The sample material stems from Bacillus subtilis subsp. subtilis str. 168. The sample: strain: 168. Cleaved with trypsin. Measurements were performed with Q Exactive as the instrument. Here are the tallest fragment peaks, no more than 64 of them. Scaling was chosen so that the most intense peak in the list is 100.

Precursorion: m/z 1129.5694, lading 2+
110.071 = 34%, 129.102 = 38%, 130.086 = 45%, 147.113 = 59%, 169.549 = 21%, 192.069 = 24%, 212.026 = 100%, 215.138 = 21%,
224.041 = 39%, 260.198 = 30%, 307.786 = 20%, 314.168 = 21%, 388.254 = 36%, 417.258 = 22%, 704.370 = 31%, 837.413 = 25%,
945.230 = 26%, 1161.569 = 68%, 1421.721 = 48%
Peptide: ELAESGIHFIGTGVSGGEEGALK
Assignment confidence: high
Close rivals: none in contention
Precursor mass error: +0.7 ppm
Bond coverage: 6 of 22
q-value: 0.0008
Source protein: 6-phosphogluconate dehydrogenase, NADP(+)-dependent, decarboxylating (gndA, P80859)
Position in protein: 114-136
Organism: Bacillus subtilis
Residues the ladder does not order: E1-A3, E4-H8, F9-I10, G11-E19, G20-A21
Fragment annotation: 147.113 is y1 +K | 260.198 is y2 +L | 388.254 is y4 +GA | 1161.569 is y13 | 1421.721 is y15 +FI | 314.168 is b3 +ELA | 837.413 is b8 | 129.102 is y1-18 | 130.086 is y1-17 | 215.138 is a2 | 110.071 is Imm-H